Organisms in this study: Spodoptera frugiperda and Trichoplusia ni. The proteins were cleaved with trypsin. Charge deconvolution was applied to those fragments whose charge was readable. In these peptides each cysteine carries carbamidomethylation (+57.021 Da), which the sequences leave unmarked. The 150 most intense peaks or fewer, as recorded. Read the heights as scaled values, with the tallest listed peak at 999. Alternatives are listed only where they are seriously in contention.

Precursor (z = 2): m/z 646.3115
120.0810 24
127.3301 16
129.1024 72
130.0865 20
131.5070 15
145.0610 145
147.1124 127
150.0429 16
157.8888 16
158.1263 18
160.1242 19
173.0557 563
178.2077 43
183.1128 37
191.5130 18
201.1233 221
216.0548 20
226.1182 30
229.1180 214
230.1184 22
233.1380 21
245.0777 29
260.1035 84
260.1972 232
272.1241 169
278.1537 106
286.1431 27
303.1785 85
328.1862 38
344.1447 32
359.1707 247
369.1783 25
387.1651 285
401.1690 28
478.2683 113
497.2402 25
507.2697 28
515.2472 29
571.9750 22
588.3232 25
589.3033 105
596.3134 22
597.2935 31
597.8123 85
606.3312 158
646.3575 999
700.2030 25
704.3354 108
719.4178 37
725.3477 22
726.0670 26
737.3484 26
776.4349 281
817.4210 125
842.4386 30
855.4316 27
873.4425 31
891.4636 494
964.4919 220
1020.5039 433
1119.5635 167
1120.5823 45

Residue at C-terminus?
It is lysine (K).

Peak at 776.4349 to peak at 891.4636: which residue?
Gap of 115.0287 observed, consistent with residue mass 115.0269 for aspartate (D).

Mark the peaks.
y(1) +K (147.11), y(2) +M (278.15), y(4) +TV (478.27), y(5) +Q (606.33), y(6) +I (719.42), y(7) +G (776.43), y(8) +D (891.46), y(9) +E (1020.50), y(10) +V (1119.56), b(1) +(carb)-E (173.06), b(2) +V (272.12), b(3) +E (401.17), y(1)-H2O (129.10), y(1)-NH3 (130.09), y(5)-H2O (588.32), y(5)-NH3 (589.30), y(8)-H2O (873.44), a(1) (145.06), int TV-H2O (183.11), int TV (201.12), int VE (229.12), int ED (245.08), int VED (344.14)

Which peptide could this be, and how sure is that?
(carb)-EVEDGIQTVMK
How sure: 90%
Not ruled out: none

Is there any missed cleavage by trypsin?
Count: 0.

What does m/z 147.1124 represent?
Peak m/z 147.1124 -> y(1): the last residue (K), charge 1+.

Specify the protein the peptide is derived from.
26S proteasome regulatory subunit 7 (LOC113499378, A0A7E5W5Z7, Trichoplusia ni), residues 48 to 58.